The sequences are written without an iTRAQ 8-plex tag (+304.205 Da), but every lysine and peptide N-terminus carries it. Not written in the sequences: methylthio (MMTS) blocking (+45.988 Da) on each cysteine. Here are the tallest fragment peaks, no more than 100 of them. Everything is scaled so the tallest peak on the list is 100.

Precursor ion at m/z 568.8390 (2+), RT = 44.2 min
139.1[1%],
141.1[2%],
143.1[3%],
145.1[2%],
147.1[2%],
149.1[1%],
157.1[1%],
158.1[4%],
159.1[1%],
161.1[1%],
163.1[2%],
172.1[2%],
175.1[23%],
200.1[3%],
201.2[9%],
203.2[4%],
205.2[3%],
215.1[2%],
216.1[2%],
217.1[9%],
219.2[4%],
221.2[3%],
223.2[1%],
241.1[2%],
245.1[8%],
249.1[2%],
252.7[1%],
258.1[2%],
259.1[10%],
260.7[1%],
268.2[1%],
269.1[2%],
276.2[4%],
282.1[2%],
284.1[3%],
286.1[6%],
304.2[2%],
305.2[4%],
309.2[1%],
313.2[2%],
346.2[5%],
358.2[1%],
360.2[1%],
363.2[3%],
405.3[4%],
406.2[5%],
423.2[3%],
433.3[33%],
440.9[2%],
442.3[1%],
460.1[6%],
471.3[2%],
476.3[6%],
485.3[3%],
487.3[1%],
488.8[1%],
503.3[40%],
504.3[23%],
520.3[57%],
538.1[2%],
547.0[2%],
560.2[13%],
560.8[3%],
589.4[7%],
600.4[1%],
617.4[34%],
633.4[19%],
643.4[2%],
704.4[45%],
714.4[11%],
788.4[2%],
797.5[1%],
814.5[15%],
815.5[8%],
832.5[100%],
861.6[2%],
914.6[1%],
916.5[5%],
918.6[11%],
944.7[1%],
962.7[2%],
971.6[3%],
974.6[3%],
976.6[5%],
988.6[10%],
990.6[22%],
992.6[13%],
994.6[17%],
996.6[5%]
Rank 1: QAIPFTR, confident, 98%
Modified residues: only the fixed ones
Chemical formula: C45[13C]7H85N14[15N]O13
Theoretical neutral mass: 1135.6656 Da
Error: -1.9 ppm
Share of listed intensity explained: 47%
Order not fixed by the main ion series: none
Interpreted peaks:
y1-NH3: 158.1
y1: 175.1
y2-H2O: 258.1
y2-NH3: 259.1
y2: 276.2
y3-NH3: 406.2
y3: 423.2
b1: 433.3
a2: 476.3
y4-NH3: 503.3
b2: 504.3
y4: 520.3
a3: 589.4
b3: 617.4
y5: 633.4
y6: 704.4
b4: 714.4
b5: 861.6

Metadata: The material is from Vitis vinifera. enzyme=trypsin. The instrument used was LTQ Orbitrap Velos. MS2 resolution: low (0.5 m/z tolerance).